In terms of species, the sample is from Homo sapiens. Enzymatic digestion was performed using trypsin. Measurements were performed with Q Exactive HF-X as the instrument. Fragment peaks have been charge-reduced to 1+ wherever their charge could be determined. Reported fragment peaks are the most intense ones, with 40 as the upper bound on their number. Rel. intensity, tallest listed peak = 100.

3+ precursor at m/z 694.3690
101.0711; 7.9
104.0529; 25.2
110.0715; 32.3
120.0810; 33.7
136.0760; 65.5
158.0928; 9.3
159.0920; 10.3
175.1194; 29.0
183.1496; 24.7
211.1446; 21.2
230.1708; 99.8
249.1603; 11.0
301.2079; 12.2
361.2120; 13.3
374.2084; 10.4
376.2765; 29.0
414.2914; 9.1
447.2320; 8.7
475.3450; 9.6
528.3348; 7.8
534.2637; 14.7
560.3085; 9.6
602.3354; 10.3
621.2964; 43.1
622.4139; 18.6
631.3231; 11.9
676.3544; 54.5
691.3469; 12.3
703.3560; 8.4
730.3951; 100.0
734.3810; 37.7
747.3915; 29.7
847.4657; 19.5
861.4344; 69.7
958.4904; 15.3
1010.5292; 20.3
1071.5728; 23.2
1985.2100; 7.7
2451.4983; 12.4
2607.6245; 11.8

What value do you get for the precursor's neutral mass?
The value is 2080.085 Da, the product of (m/z − 1.00728) and 3.

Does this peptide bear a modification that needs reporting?
Yes, this peptide carries a TMT 6/10/11-plex tag on the N-terminus.

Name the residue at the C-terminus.
R, that is, arginine.

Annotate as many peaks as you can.
m/z 175.1194: y1
m/z 447.2320: y4
m/z 534.2637: y5
m/z 621.2964: y6
m/z 734.3810: y7
m/z 847.4657: y8
m/z 1010.5292: y9
m/z 676.3544: y12^2
m/z 301.2079: b1
m/z 414.2914: b2
m/z 528.3348: b3
m/z 730.3951: b5
m/z 861.4344: b6
m/z 958.4904: b7
m/z 1071.5728: b8
m/z 158.0928: y1-NH3
m/z 183.1496: PL-CO internal
m/z 211.1446: PL internal
m/z 374.2084: PLY internal
m/z 101.0711: Q immonium
m/z 104.0529: M immonium
m/z 136.0760: Y immonium
m/z 230.1708: intact tag

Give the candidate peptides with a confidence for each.
[TMT6plex]-ALNSDMPLYILSSSQGR
Reliability: 0.99
Alternative assignments: none

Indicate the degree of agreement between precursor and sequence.
The theoretical value, m/z 694.3681, yields a relative error of +1.2 ppm.

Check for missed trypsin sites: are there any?
The peptide contains none.

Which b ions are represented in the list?
b1, b2, b3, b5, b6, b7 and b8.

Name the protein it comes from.
Nonsense-mediated mRNA decay factor SMG8 (SMG8, Q8ND04), residues 882 to 898.